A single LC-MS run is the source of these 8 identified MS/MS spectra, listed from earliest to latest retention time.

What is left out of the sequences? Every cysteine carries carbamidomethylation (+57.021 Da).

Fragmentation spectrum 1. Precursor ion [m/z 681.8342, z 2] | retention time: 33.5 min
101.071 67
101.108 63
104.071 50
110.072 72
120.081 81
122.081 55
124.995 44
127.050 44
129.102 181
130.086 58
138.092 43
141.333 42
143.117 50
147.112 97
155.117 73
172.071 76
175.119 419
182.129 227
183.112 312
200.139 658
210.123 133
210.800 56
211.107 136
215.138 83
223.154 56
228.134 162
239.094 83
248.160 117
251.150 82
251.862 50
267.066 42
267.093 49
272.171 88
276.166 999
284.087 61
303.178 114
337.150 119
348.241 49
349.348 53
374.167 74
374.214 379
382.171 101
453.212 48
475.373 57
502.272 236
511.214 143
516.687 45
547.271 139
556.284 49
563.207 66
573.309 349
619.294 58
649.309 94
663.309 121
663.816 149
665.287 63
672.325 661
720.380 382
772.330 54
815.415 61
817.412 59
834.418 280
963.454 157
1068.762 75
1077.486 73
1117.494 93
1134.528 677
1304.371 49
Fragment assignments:
175.12,y1+
303.18,y2+
374.21,y3+
502.27,y4+
573.31,y5+
720.38,y6+
834.42,y7+
963.45,y8+
1134.53,y10+
228.13,b2+
556.28,y5-NH3+
1117.49,y10-NH3+
210.12,b2-H2O+
211.11,b2-NH3+
382.17,b4-NH3+
511.21,b5-NH3+
772.33,b7-NH3+
101.07,a1+
200.14,a2+
672.33,precursor-H2O++
172.07,internal GN
120.08,imm(F)
Sequences that fit:
  QVGNENFAQAQR isolated at M+1, almost certain, 99%
Backbone bonds with an ion: 9 of 11
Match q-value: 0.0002

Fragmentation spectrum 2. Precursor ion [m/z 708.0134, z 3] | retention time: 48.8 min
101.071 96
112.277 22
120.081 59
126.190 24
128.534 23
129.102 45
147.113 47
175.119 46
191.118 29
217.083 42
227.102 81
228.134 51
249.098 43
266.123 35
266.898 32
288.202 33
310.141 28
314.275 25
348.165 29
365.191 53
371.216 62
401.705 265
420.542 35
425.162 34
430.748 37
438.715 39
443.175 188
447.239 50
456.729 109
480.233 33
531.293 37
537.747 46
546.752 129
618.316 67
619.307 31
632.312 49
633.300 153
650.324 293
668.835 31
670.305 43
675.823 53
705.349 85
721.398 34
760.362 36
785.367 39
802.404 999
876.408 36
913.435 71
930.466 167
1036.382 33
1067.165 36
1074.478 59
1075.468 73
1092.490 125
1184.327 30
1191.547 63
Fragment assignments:
175.12,y1+
288.20,y2+
531.29,y4+
618.32,y5+
705.35,y6+
802.40,y7+
401.71,y7++
930.47,y8+
619.31,y17+++
266.12,b2+
365.19,b3+
650.32,b6+
876.41,b8+
438.72,b8++
1092.49,b10+
546.75,b10++
1191.55,b11+
785.37,y7-NH3+
913.44,y8-NH3+
456.73,y8-H2O++
249.10,b2-NH3+
348.17,b3-NH3+
447.24,b4-NH3+
632.31,b6-H2O+
633.30,b6-NH3+
480.23,b9-H2O++
1074.48,b10-H2O+
1075.47,b10-NH3+
537.75,b10-H2O++
101.07,a1+
217.08,internal TD
227.10,internal EP
228.13,internal VQ
443.18,internal PETD
670.31,internal PETDVQ
Sequences that fit:
  QHVVGEPETDVQPSSENLR isolated at M+1, almost certain, 99%
Backbone bonds with an ion: 12 of 18
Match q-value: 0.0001

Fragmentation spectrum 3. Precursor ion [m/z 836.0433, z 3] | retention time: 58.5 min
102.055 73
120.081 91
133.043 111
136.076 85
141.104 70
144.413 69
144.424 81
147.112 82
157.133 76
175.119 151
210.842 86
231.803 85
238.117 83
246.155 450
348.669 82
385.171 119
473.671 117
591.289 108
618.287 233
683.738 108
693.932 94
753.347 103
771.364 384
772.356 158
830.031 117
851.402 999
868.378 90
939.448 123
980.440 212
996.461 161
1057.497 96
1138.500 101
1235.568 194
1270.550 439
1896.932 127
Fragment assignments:
175.12,y1+
246.16,y2+
591.29,y5+
851.40,y7+
980.44,y8+
1138.50,y10+
1235.57,y11+
618.29,y11++
771.36,b6+
939.45,b8+
996.46,b9+
1270.55,b12+
753.35,b6-H2O+
102.06,a1+
830.03,precursor-NH3+++
385.17,internal PGTE
133.04,imm(C(cam))
136.08,imm(Y)
Sequences that fit:
  EINREEPAGCGGPGTEPYVMDAR isolated at M+1, highly likely, 90%
Backbone bonds with an ion: 10 of 22
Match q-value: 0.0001

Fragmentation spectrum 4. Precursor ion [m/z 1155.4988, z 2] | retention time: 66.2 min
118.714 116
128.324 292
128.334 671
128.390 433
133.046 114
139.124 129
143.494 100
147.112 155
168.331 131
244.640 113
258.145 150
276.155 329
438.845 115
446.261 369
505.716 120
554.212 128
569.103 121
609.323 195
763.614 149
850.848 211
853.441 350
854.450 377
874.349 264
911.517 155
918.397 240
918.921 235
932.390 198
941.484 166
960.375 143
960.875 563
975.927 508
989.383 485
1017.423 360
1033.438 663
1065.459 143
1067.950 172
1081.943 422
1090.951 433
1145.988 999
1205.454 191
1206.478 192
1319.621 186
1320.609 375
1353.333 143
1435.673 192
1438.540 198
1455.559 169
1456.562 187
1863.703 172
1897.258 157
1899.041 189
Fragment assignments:
147.11,y1+
276.16,y2+
446.26,y4+
609.32,y5+
853.44,y7+
1319.62,y11+
874.35,b7+
989.38,b8+
1205.45,b10+
1455.56,b12+
960.38,b16++
258.15,y2-H2O+
1081.94,y18-NH3++
1438.54,b12-NH3+
1145.99,precursor-NH3++
854.45,y7+ 13C
960.88,b16++ 13C
1456.56,b12+ 13C
Sequences that fit:
  KDDDREDDSEYSPFYGIEK isolated at M+2, almost certain, 99%
Backbone bonds with an ion: 9 of 18
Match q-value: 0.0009

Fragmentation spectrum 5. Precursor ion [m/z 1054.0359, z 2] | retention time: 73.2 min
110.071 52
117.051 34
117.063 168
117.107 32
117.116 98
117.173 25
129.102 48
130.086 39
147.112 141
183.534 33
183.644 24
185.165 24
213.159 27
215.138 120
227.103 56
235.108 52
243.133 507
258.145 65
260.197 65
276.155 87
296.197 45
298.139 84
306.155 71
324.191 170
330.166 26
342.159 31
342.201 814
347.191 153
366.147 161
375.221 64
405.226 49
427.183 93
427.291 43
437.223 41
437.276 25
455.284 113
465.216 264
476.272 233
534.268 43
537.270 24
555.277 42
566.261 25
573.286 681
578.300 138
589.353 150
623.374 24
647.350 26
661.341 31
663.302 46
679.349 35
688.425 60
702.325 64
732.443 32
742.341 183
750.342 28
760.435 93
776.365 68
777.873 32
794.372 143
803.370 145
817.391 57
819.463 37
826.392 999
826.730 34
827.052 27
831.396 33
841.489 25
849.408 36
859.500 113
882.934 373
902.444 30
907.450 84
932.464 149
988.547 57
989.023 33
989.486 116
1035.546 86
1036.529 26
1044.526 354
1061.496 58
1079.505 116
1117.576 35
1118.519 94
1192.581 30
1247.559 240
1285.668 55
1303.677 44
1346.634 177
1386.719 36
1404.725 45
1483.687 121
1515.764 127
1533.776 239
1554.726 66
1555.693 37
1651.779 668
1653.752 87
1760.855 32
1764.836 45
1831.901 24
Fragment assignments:
147.11,y1+
276.16,y2+
347.19,y3+
573.29,y5+
702.33,y6+
803.37,y7+
902.44,y8+
989.49,y9+
1118.52,y10+
1247.56,y11+
1346.63,y12+
1483.69,y13+
742.34,y13++
1554.73,y14+
777.87,y14++
1651.78,y15+
826.39,y15++
1764.84,y16+
882.93,y16++
932.46,y17++
243.13,b2+
342.20,b3+
455.28,b4+
623.37,b6+
760.44,b7+
859.50,b8+
988.55,b9+
1117.58,b10+
1303.68,b12+
1404.73,b13+
1533.78,b14+
129.10,y1-H2O+
130.09,y1-NH3+
258.15,y2-H2O+
330.17,y3-NH3+
555.28,y5-H2O+
817.39,y15-H2O++
324.19,b3-H2O+
437.28,b4-H2O+
841.49,b8-H2O+
1285.67,b12-H2O+
1386.72,b13-H2O+
1515.76,b14-H2O+
215.14,a2+
427.29,a4+
732.44,a7+
1044.53,precursor-H2O++
185.17,internal IV-CO
213.16,internal IV
227.10,internal EP
298.14,internal PEA
306.16,internal PAH
405.23,internal PAHV
427.18,internal EPEA
534.27,internal PAHVE
110.07,imm(H)
Sequences that fit:
  EIVLPAHVEESVTEPEAEK isolated at M+1, almost certain, 99%
Backbone bonds with an ion: 16 of 18
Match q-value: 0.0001

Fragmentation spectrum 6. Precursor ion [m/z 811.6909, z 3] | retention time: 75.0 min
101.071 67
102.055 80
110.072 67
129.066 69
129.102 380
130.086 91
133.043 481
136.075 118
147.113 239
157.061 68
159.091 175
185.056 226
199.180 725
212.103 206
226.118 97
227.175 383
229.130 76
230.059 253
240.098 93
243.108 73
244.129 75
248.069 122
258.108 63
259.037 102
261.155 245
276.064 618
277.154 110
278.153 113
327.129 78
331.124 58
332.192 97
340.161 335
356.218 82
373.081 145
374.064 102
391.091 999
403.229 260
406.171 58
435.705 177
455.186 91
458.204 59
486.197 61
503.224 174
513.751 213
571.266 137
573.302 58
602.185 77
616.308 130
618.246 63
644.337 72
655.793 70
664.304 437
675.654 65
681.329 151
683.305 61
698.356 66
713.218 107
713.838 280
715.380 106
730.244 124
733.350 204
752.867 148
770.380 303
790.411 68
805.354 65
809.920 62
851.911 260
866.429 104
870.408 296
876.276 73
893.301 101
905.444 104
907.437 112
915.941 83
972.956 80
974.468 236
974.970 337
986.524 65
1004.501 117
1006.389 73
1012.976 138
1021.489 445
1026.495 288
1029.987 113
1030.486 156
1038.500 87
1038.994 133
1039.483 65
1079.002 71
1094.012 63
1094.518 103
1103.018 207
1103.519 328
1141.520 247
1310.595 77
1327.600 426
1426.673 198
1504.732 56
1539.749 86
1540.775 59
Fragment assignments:
147.11,y1+
261.16,y2+
332.19,y3+
403.23,y4+
733.35,y7+
870.41,y8+
435.71,y8++
1026.50,y10+
513.75,y10++
1141.52,y11+
571.27,y11++
1327.60,y12+
664.30,y12++
1426.67,y13+
713.84,y13++
1539.75,y14+
770.38,y14++
851.91,y15++
915.94,y16++
972.96,y17++
1021.49,y18++
681.33,y18+++
1079.00,y19++
276.06,b2+
391.09,b3+
602.19,b5+
730.24,b6+
893.30,b7+
1006.39,b8+
129.10,y1-H2O+
130.09,y1-NH3+
244.13,y2-NH3+
655.79,y12-NH3++
1012.98,y18-NH3++
373.08,b3-H2O+
713.22,b6-NH3+
876.28,b7-NH3+
133.04,a1+
248.07,a2+
805.35,precursor-H2O+++
212.10,internal PN
243.11,internal NQ
258.11,internal DAA
277.15,internal YL
327.13,internal DPN
331.12,internal NTD
340.16,internal PNQ
406.17,internal NQY
455.19,internal DPNQ
458.20,internal VWDG
503.22,internal PNQY
616.31,internal PNQYL
715.38,internal PNQYLV
101.07,imm(Q)
110.07,imm(H)
136.08,imm(Y)
159.09,imm(W)
Sequences that fit:
  CDDPNQYLVWDGVHNTDAANK isolated at M+1, almost certain, 99%
Backbone bonds with an ion: 16 of 20
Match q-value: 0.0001

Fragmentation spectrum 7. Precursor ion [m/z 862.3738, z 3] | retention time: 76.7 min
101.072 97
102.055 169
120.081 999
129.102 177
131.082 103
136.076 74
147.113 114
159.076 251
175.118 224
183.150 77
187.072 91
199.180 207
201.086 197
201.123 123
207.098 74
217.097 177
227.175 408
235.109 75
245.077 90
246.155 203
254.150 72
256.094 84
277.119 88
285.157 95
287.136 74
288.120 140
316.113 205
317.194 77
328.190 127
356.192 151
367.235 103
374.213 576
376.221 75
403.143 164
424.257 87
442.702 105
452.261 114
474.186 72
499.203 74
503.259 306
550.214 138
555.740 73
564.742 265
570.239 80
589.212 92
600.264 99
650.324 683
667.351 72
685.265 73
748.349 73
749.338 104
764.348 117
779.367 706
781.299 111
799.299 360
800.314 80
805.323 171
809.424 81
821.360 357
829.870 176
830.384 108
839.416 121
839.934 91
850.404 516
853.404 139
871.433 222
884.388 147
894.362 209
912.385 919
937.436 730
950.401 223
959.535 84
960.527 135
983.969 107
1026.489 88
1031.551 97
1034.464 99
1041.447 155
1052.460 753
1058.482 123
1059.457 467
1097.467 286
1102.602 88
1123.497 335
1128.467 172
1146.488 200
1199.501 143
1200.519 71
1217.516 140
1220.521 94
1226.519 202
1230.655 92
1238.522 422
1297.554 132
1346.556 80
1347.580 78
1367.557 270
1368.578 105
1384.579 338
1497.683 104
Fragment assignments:
175.12,y1+
246.16,y2+
317.19,y3+
374.21,y4+
503.26,y5+
650.32,y6+
779.37,y7+
850.40,y8+
937.44,y9+
1052.46,y10+
1123.50,y11+
1238.52,y12+
1367.56,y13+
499.20,b4+
570.24,b5+
685.27,b6+
799.30,b8+
912.39,b9+
1059.46,b10+
1146.49,b11+
1217.52,b12+
1346.56,b13+
1034.46,y10-H2O+
1220.52,y12-H2O+
884.39,y17-H2O++
781.30,b8-H2O+
894.36,b9-H2O+
1041.45,b10-H2O+
1128.47,b11-H2O+
564.74,b11-H2O++
1199.50,b12-H2O+
600.26,b12-H2O++
102.06,a1+
131.08,internal SA-CO
159.08,internal SA
187.07,internal AD
201.09,internal AE
217.10,internal FS-H2O
235.11,internal FS
245.08,internal ED
277.12,internal EF
288.12,internal SAE
316.11,internal AED
403.14,internal SAED
120.08,imm(F)
Sequences that fit:
  EMTHADGGIFSAEDADSAEFEGAAR isolated at M+1, highly likely, 90%
Backbone bonds with an ion: 20 of 24
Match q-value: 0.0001

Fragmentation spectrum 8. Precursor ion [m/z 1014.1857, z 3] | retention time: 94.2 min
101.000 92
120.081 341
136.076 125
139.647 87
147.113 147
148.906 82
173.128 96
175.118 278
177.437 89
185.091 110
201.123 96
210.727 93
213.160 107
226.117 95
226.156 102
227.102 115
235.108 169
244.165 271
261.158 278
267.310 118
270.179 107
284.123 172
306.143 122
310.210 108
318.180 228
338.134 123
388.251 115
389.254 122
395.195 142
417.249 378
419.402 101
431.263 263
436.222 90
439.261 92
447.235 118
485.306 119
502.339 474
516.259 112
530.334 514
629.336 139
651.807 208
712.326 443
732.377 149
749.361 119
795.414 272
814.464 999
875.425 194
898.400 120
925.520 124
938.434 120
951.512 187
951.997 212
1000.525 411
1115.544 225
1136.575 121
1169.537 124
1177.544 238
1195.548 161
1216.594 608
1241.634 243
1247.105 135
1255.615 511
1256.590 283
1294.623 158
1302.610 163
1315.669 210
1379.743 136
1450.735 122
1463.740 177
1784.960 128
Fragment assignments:
147.11,y1+
388.25,y3+
814.46,y7+
1000.53,y9+
1115.54,y10+
1216.59,y11+
1315.67,y12+
1255.62,y24++
261.16,b2+
417.25,b4+
530.33,b5+
1241.63,b12+
1247.11,y24-NH3++
389.25,a4+
502.34,a5+
270.18,internal LVG
284.12,internal EGP
120.08,imm(F)
136.08,imm(Y)
Sequences that fit:
  FLVGIPPAEGPYPEGSLVTDGEPSLEQLK isolated at M+1, highly likely, 90%
Backbone bonds with an ion: 11 of 28
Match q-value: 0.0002

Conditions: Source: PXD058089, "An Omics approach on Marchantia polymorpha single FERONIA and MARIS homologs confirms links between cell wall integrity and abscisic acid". The origin of the sample is Marchantia polymorpha. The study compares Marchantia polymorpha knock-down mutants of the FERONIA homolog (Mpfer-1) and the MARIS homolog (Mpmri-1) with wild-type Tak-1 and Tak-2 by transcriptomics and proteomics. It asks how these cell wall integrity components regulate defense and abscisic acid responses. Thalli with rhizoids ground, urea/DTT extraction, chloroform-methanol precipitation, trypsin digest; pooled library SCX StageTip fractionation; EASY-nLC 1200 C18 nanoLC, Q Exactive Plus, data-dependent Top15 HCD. Sample conditions: run type: fraction series; material: thallus with rhizoids; pooled conditions: Tak-1, Tak-2, Mpfer-1, Mpmri-1; extract: strong cation exchange fractionation; fraction: SCX fraction 6. The enzyme used for digestion was trypsin. Instrument: Q Exactive Plus, HCD.